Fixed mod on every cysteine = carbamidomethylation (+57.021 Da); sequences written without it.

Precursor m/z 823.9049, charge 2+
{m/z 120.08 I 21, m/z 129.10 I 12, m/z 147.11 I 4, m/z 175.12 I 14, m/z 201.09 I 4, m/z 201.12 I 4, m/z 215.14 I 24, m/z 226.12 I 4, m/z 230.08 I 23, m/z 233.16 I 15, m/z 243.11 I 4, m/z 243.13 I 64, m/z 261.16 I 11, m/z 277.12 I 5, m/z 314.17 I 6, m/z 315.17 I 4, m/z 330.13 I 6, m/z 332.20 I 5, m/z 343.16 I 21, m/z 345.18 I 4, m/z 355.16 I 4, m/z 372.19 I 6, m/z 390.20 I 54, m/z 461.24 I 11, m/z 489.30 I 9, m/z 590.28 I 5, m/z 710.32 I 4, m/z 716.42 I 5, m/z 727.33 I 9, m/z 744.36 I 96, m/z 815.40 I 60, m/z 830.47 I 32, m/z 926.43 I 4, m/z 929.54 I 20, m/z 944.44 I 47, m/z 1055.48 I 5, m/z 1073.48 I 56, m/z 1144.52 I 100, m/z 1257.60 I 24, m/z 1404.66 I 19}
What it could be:
1. IEFLAEEAPQESQR | almost certain, 99%
Molecular formula: C71H111N19O26 | Calculated monoisotopic mass: 1645.7948 Da | Mass error: +0.3 ppm | Explained intensity: 82% | Observed mass: 1645.795 Da | Order not shown by the fragments: I1-E2, P9-E11, S12-Q13
Assigned peaks:
120.08: Imm-F
175.12: y1
201.09: AE internal
215.14: a2
226.12: PQ internal
233.16: FL-CO internal
243.13: b2
261.16: FL internal
277.12: EF internal
314.17: LAE internal
330.13: AEE internal
332.20: FLA internal
355.16: PQE internal
372.19: b3-H2O
390.20: b3
461.24: EFLA internal
727.33: y6-NH3
744.36: y6
815.40: y7
926.43: y8-H2O
944.44: y8
1055.48: y9-H2O
1073.48: y9
1144.52: y10
1257.60: b11
1404.66: y12

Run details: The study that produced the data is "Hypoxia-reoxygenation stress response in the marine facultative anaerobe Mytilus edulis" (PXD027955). Species sampled: Mytilus edulis. Sample details: material: digestive gland mitochondria; extract: phosphoprotein enrichment; treatment: hypoxia-reoxygenation (10 min anoxia, 15 min reoxygenation). Peptides were produced with trypsin as the protease. Mass spectrometer used: Q Exactive.